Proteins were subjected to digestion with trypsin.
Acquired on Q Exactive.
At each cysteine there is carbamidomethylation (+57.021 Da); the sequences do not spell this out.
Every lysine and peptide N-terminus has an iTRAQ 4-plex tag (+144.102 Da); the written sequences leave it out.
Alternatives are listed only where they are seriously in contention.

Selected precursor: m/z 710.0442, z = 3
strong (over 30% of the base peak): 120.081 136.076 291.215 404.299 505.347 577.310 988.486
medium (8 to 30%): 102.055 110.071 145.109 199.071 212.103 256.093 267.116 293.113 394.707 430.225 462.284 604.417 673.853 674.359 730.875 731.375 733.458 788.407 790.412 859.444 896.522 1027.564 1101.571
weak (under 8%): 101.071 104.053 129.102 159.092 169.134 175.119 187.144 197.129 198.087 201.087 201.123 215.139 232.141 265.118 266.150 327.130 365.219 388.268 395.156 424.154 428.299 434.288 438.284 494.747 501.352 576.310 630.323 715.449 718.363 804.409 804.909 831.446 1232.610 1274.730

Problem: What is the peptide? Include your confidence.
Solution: FGIDPNAELMYEVTLK
ID confidence: near certain
Other contenders: none close

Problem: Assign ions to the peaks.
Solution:
* 102.055 = imm. E
* 104.053 = imm. M
* 120.081 = imm. F
* 136.076 = imm. Y
* 145.109 = whole tag
* 187.144 = TL-28 internal
* 197.129 = TL-18 internal
* 201.087 = AE internal
* 201.123 = VT internal
* 212.103 = PN internal
* 215.139 = TL internal
* 265.118 = YE-28 internal
* 291.215 = y1
* 293.113 = YE internal
* 327.130 = DPN internal
* 404.299 = y2
* 424.154 = MYE internal
* 434.288 = a3
* 462.284 = b3
* 505.347 = y3
* 577.310 = b4
* 604.417 = y4
* 674.359 = b5
* 715.449 = y5-18
* 733.458 = y5
* 788.407 = b6
* 831.446 = a7
* 859.444 = b7
* 896.522 = y6
* 988.486 = b8
* 1027.564 = y7
* 1101.571 = b9
* 1232.610 = b10

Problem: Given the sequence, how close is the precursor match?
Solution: The computed m/z is 710.0461; the error is therefore -2.7 ppm.